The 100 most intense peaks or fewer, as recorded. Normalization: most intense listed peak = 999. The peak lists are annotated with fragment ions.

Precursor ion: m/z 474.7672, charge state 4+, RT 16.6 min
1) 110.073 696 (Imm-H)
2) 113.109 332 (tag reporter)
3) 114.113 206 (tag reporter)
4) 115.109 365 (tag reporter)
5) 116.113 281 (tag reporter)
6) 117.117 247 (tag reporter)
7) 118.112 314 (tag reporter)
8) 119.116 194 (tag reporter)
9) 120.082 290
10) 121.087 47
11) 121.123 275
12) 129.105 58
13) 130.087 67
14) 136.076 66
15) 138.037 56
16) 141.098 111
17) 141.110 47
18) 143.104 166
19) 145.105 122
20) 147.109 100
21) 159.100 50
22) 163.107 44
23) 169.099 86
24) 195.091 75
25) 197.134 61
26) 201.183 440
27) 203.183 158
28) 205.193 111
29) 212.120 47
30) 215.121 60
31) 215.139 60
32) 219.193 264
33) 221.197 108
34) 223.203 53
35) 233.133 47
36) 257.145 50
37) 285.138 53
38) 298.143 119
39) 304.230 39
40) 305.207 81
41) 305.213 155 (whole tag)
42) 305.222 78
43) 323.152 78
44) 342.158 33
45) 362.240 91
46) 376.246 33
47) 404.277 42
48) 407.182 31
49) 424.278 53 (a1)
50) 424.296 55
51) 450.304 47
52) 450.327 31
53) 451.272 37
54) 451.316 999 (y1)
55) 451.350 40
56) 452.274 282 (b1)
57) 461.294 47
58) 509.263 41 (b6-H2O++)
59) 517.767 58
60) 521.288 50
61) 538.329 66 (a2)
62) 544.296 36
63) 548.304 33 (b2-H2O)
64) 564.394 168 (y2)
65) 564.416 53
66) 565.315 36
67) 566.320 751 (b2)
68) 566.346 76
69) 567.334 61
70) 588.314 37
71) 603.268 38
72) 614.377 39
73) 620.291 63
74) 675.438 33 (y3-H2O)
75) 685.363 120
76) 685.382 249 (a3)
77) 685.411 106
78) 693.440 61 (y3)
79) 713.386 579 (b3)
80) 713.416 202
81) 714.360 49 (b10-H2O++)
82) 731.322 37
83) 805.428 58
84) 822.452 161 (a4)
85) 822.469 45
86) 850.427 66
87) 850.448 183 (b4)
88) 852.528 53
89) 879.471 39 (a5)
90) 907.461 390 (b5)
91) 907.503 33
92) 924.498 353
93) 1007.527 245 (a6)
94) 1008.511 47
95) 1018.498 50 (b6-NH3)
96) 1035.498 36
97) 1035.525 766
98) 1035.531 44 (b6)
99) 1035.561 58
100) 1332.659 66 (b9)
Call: (+304.21)-FNFHGQPAELK(+304.21) - very strong
Modifications: an iTRAQ 8-plex tag on the N-terminus and an iTRAQ 8-plex tag on K11 | Monoisotopic mass: 1895.0515 Da | Explained intensity: 53% | Observed mass: 1895.040 Da | Residues the ladder does not order: P7-A8

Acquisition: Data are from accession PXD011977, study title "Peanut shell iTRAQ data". The sample was prepared from Arachis hypogaea. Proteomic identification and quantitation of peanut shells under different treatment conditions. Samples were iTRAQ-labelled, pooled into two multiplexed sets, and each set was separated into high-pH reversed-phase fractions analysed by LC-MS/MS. Sample conditions: run type: fraction series; material: shell; extract: high-pH reversed-phase peptide fraction; itraq channels: mixed treatment conditions. Proteolysis was carried out with trypsin. Acquired on TripleTOF 5600.